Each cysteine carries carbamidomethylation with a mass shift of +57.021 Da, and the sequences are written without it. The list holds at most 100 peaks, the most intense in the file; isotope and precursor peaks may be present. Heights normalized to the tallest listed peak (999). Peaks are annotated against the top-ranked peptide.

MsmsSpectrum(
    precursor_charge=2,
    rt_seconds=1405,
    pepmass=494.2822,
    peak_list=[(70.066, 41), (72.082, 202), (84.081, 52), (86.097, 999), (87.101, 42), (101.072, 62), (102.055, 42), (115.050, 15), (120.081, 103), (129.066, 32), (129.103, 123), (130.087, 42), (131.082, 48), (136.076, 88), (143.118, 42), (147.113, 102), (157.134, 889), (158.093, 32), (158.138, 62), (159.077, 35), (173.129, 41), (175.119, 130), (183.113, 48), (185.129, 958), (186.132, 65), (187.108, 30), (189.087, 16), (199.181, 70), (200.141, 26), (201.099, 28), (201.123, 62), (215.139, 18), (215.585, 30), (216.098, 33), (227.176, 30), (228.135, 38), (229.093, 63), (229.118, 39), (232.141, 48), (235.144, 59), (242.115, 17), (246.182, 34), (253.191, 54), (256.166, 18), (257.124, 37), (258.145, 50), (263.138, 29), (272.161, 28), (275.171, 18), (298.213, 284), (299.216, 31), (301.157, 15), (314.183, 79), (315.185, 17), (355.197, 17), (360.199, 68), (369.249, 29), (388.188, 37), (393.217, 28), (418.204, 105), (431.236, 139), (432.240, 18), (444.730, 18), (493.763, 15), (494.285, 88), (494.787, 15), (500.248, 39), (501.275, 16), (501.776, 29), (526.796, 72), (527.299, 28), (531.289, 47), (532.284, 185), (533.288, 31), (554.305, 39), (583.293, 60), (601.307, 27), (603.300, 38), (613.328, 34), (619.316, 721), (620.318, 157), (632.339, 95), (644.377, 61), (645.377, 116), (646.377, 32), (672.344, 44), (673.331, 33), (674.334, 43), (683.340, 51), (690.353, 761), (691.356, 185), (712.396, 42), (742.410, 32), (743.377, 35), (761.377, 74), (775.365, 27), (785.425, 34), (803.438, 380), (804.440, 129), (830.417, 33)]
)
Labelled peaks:
86.097: Imm-L/I
185.129: b(2)+
157.134: a(2)+
690.353: y(7)+
619.316: y(6)+
803.438: y(8)+
298.213: b(3)+
532.284: y(5)+
691.356: y(7)+ isotope
620.318: y(6)+ isotope
431.236: y(4)+
175.119: y(1)+
804.440: y(8)+ isotope
494.285: precursor++
199.181: internal-LL-CO
360.199: y(3)+
186.132: b(2)+ isotope
158.138: a(2)+ isotope
101.072: Imm-Q
131.082: internal-AS-CO
232.141: y(2)+
672.344: y(7)-H2O+
87.101: Imm-L/I isotope
257.124: internal-AQG
159.077: internal-AS
785.425: y(8)-H2O+
673.331: y(7)-NH3+
158.093: y(1)-NH3+
533.288: y(5)+ isotope
299.216: b(3)+ isotope
227.176: internal-LL
369.249: b(4)+
393.217: y(8)-H2O++
272.161: internal-LAS
601.307: y(6)-H2O+
432.240: y(4)+ isotope
189.087: internal-ST
494.787: precursor++ isotope
301.157: y(6)-H2O++
Peptide: ALLASTAQGR
Probability: 99%
Intensity explained: 70% | Cleavages seen: 8 of 9 | Protein: Methyltransferase (FRAAL0399, Q0RTM4) | Residues: 145-154 | Protein's organism: Frankia alni | Neutral mass: 986.550 Da | Order not fixed by the main ion series: A1-L2
Another precursor seems to contribute: GAVETLGADR (2+, m/z 494.76): b(2)+ 129.066, b(3)+ 228.135, y(4)+ 418.204, y(5)+ 531.289, y(6)+ 632.339, y(7)+ 761.377

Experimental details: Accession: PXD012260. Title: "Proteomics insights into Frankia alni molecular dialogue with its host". The sample derives from Frankia alni ACN14a. Experimental condition: strain: ACN14a. Proteolytic enzyme: trypsin. Spectra were acquired on Q Exactive.